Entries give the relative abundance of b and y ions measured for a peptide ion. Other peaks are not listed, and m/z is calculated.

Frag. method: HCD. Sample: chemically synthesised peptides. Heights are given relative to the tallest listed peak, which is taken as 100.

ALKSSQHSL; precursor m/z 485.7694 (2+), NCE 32
110.071 42 H immonium
132.102 6 y1
185.128 24 b2
219.134 21 y2
356.193 39 y3
376.706 31 b7++
393.709 58 y7++
400.255 9 b4
420.222 29 b8++
450.251 16 y8++
571.283 13 y5
615.346 19 b6
658.315 100 y6
752.405 12 b7
786.410 79 y7

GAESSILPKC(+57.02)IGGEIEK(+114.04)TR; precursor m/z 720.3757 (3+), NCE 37
129.066 28 b2
175.119 22 y1
258.108 11 b3
276.167 9 y2
345.140 3 b4
380.719 3 y5++
432.173 4 b5
518.305 27 y3
647.347 48 y4
702.867 18 y11++
751.393 44 y12++
760.431 36 y5
807.935 8 y13++
889.474 10 y6
946.495 27 y7
1003.517 100 y8
1043.519 7 b10
1116.601 35 y9
1276.631 60 y10
1404.726 11 y11
1501.779 33 y12

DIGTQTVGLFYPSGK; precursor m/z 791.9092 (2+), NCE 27
147.113 1 y1
204.134 5 y2
229.118 19 b2
286.140 11 b3
291.166 6 y3
387.187 12 b4
388.219 100 y4
515.246 5 b5
551.282 33 y5
598.819 2 y11++
616.294 8 b6
649.343 1 y12++
698.351 29 y6
715.362 6 b7
772.384 3 b8
811.435 10 y7
868.456 91 y8
885.468 4 b9
967.525 34 y9
1032.536 4 b10
1068.572 46 y10
1195.599 4 b11
1196.631 21 y11
1297.679 4 y12
1354.700 18 y13

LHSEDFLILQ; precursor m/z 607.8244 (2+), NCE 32
147.076 36 y1
251.150 8 b2
260.160 23 y2
338.182 2 b3
421.706 4 b7++
467.225 2 b4
582.252 6 b5
729.320 43 b6
842.404 100 b7
955.488 56 b8
1068.572 6 b9

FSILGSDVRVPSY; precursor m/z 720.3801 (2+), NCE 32
182.081 7 y1
235.108 33 b2
269.113 5 y2
348.192 21 b3
366.166 25 y3
461.276 4 b4
465.234 4 y4
546.788 3 y10++
586.327 1 b11++
621.336 11 y5
720.404 60 y6
835.431 11 y7
922.463 17 y8
975.526 7 b9
979.484 100 y9
1074.594 10 b10
1092.568 50 y10
1205.652 6 y11
1292.684 3 y12

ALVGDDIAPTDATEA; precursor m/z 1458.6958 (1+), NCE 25
571.272 7 b6
684.356 9 b7
704.310 100 y7
755.393 20 b8
775.347 35 y8
852.446 2 b9
888.431 3 y9
953.494 3 b10
1003.458 2 y10
1068.521 5 b11
1139.558 8 b12
1175.506 4 y12
1240.606 5 b13
1274.575 3 y13
1369.648 5 b14

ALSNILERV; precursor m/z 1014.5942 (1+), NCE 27
274.187 100 y2
386.203 35 b4
499.287 70 b5
516.314 13 y4
612.372 26 b6
629.398 17 y5
741.414 13 b7
830.473 13 y7
897.515 100 b8

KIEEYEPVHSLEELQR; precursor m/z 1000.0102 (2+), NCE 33
175.119 24 y1
242.186 5 b2
303.178 4 y2
371.229 8 b3
416.262 14 y3
500.271 8 b4
506.265 10 y8++
545.304 15 y4
604.325 15 y10++
663.335 12 b5
674.347 7 y5
750.378 3 y12++
787.431 10 y6
792.377 25 b6
814.899 5 y13++
874.463 32 y7
879.421 19 y14++
889.430 2 b7
935.963 8 y15++
988.499 5 b8
1011.522 31 y8
1110.590 8 y9
1125.557 6 b9
1207.643 100 y10
1336.686 17 y11
1499.749 8 y12
1628.792 2 y13